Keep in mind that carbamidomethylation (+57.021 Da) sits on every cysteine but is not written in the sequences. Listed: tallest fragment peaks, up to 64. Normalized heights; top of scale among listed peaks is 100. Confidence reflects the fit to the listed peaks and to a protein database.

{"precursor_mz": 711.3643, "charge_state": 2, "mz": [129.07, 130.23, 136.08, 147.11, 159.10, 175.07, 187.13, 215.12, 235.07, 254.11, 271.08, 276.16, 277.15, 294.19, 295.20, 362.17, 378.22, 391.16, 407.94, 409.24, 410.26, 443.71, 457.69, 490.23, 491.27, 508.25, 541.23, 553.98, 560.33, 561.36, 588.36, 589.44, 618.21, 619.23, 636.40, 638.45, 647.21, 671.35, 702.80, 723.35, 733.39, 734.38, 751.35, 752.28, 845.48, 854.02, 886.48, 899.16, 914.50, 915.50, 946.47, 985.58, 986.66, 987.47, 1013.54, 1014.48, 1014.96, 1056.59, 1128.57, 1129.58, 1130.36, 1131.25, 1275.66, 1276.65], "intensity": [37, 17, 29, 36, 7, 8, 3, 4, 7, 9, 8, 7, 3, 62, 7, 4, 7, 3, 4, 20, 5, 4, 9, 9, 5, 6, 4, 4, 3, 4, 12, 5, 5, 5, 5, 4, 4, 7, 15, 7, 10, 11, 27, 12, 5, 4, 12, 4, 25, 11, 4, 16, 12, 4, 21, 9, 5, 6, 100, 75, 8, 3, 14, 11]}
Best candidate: NRFGLYYVDFK
Assignment confidence: 0.99
Modified residues: none
Mass error: +0.1 ppm
Explained intensity: 76%
Bond coverage: 7 of 10
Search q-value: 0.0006
Neutral mass: 1420.714 Da
Peak annotations:
129.07  y1-H2O
136.08  immonium Y
147.11  y1
254.11  b2-NH3
271.08  b2
276.16  y2-H2O
294.19  y2
391.16  y3-H2O
409.24  y3
410.26  y3 M+1
457.69  b7^2+
490.23  y4-H2O
508.25  y4
560.33  a5
588.36  b5
589.44  b5 M+1
671.35  y5
733.39  b6-H2O
734.38  b6-NH3
751.35  b6
752.28  b6 M+1
886.48  a7
914.50  b7
915.50  b7 M+1
985.58  a8
1013.54  b8
1014.48  b8 M+1
1128.57  b9
1129.58  b9 M+1
1275.66  b10
1276.65  b10 M+1

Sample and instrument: Taxon: Arabidopsis thaliana. Sample conditions: material: seedlings (2-week-old); extract: anti-GFP immunoprecipitate. Cleavage enzyme: trypsin. Source instrument: Orbitrap Fusion. Expect fragment mass errors of up to 0.5 m/z.